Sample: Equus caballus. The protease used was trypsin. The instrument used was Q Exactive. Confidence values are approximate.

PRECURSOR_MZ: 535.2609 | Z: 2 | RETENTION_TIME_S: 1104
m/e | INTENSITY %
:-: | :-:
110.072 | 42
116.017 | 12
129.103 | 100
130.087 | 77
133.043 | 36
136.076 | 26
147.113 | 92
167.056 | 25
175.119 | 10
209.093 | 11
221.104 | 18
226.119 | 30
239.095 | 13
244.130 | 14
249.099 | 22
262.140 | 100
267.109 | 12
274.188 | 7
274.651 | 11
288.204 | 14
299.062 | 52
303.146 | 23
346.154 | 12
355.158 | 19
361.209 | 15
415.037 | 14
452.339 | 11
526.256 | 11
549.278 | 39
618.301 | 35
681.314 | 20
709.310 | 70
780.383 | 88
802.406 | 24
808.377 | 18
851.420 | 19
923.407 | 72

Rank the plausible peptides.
{"YRGATC(+57.02)VDK": "firm"}

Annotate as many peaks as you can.
129.103 = y(1)-H2O, 262.140 = y(2), 147.113 = y(1), 780.383 = a(7), 130.087 = y(1)-NH3, 923.407 = b(8), 709.310 = b(6), 549.278 = b(5), 133.043 = C(cam) immonium, 136.076 = Y immonium, 303.146 = b(2)-NH3, 681.314 = a(6), 355.158 = b(6)²⁺, 808.377 = b(7), 361.209 = y(3), 244.130 = y(2)-H2O, 346.154 = b(6)-H2O²⁺, 526.256 = precursor-H2O²⁺

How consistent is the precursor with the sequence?
Error in ppm: +4.7 (calculated m/z 535.2584).

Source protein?
Myeloid cell nuclear differentiation antigen (MNDA, A0A9L0S3Z2), residues 56 to 64.

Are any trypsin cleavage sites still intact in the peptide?
1, on the C-terminal side of R2.

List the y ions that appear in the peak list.
y1, y2 and y3.